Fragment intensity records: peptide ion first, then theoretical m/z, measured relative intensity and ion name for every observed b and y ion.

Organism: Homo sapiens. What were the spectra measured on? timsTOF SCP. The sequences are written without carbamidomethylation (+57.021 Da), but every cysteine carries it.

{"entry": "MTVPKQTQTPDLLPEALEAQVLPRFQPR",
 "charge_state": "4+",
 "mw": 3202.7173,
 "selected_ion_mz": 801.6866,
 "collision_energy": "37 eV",
 "peak_list": [[272.17, 38.7, "y2"], [332.16, 53.3, "b3"], [400.23, 42.3, "y3"], [429.22, 27.0, "b4"], [547.30, 30.7, "y4"], [557.31, 27.0, "b5"], [606.35, 73.0, "y10++"], [614.31, 45.3, "b11++"], [670.85, 53.3, "b12++"], [670.88, 6.6, "y11++"], [685.37, 24.1, "b6"], [727.39, 37.2, "b13++"], [727.42, 30.7, "y12++"], [762.94, 35.8, "y13++"], [775.92, 46.7, "b14++"], [786.42, 22.6, "b7"], [800.45, 7.3, "y6"], [827.46, 33.6, "y14++"], [875.96, 54.0, "b16++"], [875.98, 100.0, "y15++"], [913.54, 16.1, "y7"], [914.48, 10.2, "b8"], [932.53, 27.0, "y16++"], [989.07, 35.8, "y17++"], [1015.52, 27.0, "b9"], [1095.11, 29.9, "y19++"], [1227.60, 8.0, "b11"]]}

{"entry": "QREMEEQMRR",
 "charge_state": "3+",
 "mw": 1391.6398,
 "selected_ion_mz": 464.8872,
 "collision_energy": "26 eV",
 "peak_list": [[285.17, 54.4, "b2"], [295.66, 62.4, "y4++"], [360.18, 100.0, "y5++"], [414.21, 42.6, "b3"], [462.26, 36.6, "y3"], [490.23, 56.4, "y7++"], [545.25, 42.6, "b4"], [554.75, 61.4, "y8++"], [609.77, 71.3, "b9++"], [674.29, 39.6, "b5"], [719.36, 40.6, "y5"], [803.34, 32.7, "b6"]]}

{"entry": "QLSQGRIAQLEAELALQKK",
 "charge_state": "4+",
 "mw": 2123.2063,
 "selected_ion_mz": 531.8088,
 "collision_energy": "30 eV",
 "peak_list": [[242.15, 58.9, "b2"], [329.18, 73.3, "b3"], [350.74, 100.0, "y6++"], [403.27, 56.7, "y3"], [457.24, 56.7, "b4"], [491.78, 90.0, "b9++"], [514.26, 35.5, "b5"], [515.30, 96.7, "y9++"], [516.35, 60.0, "y4"], [587.39, 88.9, "y5"], [648.36, 32.2, "b12++"], [700.47, 30.0, "y6"], [861.48, 24.4, "b16++"]]}

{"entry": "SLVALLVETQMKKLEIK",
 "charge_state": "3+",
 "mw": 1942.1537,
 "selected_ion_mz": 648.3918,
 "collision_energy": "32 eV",
 "peak_list": [[260.20, 62.2, "y2"], [300.19, 80.0, "b3"], [371.23, 56.7, "b4"], [389.24, 85.5, "y3"], [484.31, 58.9, "b5"], [502.32, 61.1, "y4"], [509.31, 10.0, "y8++"], [559.83, 97.8, "y9++"], [597.40, 26.7, "b6"], [624.36, 26.7, "y10++"], [630.42, 38.9, "y5"], [657.38, 57.8, "b12++"], [673.89, 83.3, "y11++"], [696.47, 43.3, "b7"], [721.43, 38.9, "b13++"], [730.43, 78.9, "y12++"], [786.97, 100.0, "y13++"], [822.49, 47.8, "y14++"], [872.03, 63.3, "y15++"], [889.55, 25.6, "y7"]]}

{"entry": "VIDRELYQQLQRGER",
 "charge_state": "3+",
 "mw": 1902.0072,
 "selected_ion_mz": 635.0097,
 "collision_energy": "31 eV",
 "peak_list": [[361.18, 70.2, "y3"], [379.72, 91.7, "y6++"], [484.29, 58.3, "b4"], [507.78, 57.1, "y8++"], [517.28, 53.6, "y4"], [589.31, 29.8, "y9++"], [613.33, 66.7, "b5"], [629.84, 10.7, "b10++"], [645.34, 66.7, "y5"], [645.85, 77.4, "y10++"], [710.37, 100.0, "y11++"], [726.41, 72.6, "b6"], [758.43, 72.6, "y6"], [771.92, 82.1, "b12++"], [864.96, 54.8, "b14++"], [889.48, 27.4, "b7"], [1017.54, 51.2, "b8"]]}

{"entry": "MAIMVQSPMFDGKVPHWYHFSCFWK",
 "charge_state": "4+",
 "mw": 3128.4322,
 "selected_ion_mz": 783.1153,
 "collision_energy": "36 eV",
 "peak_list": [[203.08, 32.3, "b2"], [316.17, 100.0, "b3"], [333.19, 52.9, "y2"], [447.21, 32.3, "b4"], [480.26, 43.9, "y3"], [506.23, 25.4, "y7++"], [546.28, 28.1, "b5"], [587.76, 53.4, "y8++"], [640.29, 26.5, "y4"], [674.34, 36.0, "b6"], [680.80, 23.8, "y9++"], [727.32, 27.0, "y5"], [749.33, 13.8, "y10++"], [761.37, 11.1, "b7"], [797.86, 4.8, "y11++"], [847.39, 33.9, "y12++"], [858.42, 36.5, "b8"], [874.39, 25.4, "y6"], [939.95, 20.1, "y14++"], [989.46, 15.3, "b9"], [1011.45, 18.0, "y7"], [1071.00, 16.4, "y16++"], [1136.53, 13.8, "b10"], [1174.51, 24.9, "y8"], [1185.04, 24.3, "y18++"]]}